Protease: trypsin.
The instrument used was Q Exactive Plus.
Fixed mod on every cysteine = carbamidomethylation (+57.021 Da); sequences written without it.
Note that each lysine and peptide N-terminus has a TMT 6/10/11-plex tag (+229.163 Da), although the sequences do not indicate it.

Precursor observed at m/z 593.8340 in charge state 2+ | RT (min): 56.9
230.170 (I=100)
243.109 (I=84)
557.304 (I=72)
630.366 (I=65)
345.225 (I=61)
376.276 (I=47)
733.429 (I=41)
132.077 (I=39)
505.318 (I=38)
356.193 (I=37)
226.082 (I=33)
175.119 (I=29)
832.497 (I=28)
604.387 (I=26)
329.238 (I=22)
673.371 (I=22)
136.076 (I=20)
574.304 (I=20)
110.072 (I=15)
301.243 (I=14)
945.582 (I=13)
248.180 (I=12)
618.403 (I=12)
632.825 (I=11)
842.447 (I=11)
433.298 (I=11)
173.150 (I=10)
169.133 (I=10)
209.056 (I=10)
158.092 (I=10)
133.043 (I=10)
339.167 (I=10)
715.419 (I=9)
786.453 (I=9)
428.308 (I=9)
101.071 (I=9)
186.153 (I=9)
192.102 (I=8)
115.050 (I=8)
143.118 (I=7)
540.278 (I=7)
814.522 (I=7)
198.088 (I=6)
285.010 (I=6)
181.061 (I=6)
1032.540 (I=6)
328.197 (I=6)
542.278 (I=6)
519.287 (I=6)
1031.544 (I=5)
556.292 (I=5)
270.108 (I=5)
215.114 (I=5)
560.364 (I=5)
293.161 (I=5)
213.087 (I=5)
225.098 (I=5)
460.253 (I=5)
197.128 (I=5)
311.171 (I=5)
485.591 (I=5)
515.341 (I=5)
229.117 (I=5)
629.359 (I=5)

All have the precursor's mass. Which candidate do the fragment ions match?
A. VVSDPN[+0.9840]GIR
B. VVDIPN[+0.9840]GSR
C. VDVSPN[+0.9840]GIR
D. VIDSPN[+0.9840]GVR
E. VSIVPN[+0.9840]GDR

(A)
b and y ions matched: 9 for A, 3 for B, 7 for C, 2 for D and 2 for E.

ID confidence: confident
Ions assigned:
158.09  y1-NH3
175.12  y1
230.17  whole tag
270.11  PN[+0.9840]G internal
301.24  a1
328.20  y3-NH3
329.24  b1
345.23  y3
428.31  b2
460.25  y4
515.34  b3
540.28  y5-NH3
557.30  y5
630.37  b4
842.45  b6